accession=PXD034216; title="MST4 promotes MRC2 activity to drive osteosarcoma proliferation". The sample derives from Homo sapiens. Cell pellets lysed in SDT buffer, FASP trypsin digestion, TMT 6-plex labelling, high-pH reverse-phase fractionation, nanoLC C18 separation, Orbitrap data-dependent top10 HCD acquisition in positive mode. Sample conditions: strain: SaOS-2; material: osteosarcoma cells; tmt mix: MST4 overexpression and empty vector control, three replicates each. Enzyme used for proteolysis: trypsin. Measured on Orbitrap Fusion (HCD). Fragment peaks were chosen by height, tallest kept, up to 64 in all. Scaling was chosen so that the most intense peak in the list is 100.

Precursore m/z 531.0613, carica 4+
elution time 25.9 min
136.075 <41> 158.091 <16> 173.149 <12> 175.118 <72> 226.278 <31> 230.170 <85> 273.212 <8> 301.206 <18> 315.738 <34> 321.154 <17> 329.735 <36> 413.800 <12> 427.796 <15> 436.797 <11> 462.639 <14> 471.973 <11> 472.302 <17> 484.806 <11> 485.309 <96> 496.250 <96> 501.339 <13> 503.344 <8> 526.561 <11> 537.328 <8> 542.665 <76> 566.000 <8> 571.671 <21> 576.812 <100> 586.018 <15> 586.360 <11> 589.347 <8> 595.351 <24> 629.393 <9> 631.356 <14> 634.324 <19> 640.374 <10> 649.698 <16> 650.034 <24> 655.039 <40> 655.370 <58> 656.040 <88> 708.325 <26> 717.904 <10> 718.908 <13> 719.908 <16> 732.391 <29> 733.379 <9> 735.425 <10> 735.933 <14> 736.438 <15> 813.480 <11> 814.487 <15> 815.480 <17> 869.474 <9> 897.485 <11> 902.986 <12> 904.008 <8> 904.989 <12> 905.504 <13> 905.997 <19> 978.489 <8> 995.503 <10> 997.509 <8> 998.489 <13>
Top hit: (+229.16)-AK(+229.16)PVN(+0.98)SK(+229.16)PDSAYR
How sure: very high
Also possible: none found
Modifications: a TMT 6/10/11-plex tag on the N-terminus, a TMT 6/10/11-plex tag on K2, deamidation on N5 and a TMT 6/10/11-plex tag on K7
Calculated monoisotopic mass: 2120.2198 Da
Precursor mass error: -1.8 ppm
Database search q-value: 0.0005
Protein match: Fatty acid CoA ligase Acsl3 (ACSL3, O95573)
Species: Homo sapiens
Precursor neutral mass: 2120.216 Da
What each peak is: 136.075 imm. Y | 158.091 y(1)-NH3 | 175.118 y(1) | 230.170 intact tag | 273.212 a(1) | 301.206 b(1) | 321.154 y(2)-NH3 | 329.735 b(2)++ | 427.796 b(4)++ | 471.973 b(7)+++ | 485.309 b(5)++ | 496.250 y(4) | 526.561 precursor-H2O++++ | 542.665 b(9)+++ | 571.671 b(10)+++ | 576.812 y(8)++ | 595.351 b(11)+++ | 634.324 y(9)++ | 649.698 b(12)+++ | 650.034 b(12)+++ M+1 | 708.325 y(6) | 732.391 y(11)++ | 813.480 b(9)++